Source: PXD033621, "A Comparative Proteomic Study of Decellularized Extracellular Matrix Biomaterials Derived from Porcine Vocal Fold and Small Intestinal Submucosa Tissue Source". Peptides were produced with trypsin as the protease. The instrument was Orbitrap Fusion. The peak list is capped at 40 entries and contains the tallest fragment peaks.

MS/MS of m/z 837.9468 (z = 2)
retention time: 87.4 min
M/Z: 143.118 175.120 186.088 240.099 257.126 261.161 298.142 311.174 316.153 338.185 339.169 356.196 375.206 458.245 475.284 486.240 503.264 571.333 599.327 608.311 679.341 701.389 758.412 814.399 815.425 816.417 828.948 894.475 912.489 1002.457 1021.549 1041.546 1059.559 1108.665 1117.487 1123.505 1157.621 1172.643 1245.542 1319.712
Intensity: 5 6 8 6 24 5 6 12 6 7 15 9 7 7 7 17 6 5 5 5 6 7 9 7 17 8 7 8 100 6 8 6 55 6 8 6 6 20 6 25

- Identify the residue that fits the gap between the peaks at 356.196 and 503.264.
  Here the gap is 147.068, a match for phenylalanine (F) with its residue mass of 147.068.

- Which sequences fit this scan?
  QGAVFIFPGGPEGLASK (99%)

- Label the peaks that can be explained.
  701.389 y7+, 758.412 y8+, 815.425 y9+, 912.489 y10+, 1059.559 y11+, 1172.643 y12+, 1319.712 y13+, 186.088 b2+, 257.126 b3+, 356.196 b4+, 503.264 b5+, 894.475 y10-H2O+, 1041.546 y11-H2O+, 240.099 b3-NH3+, 338.185 b4-H2O+, 339.169 b4-NH3+, 486.240 b5-NH3+, 599.327 b6-NH3+, 828.948 prec-H2O++, 261.161 FI internal, 375.206 GAVF internal

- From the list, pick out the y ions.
  y7, y8, y9, y10, y11, y12 and y13.

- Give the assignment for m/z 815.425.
  The m/z 815.425 peak is y9+, meaning the last 9 residues (GGPEGLASK), charge 1+.

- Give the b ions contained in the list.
  b2, b3, b4 and b5.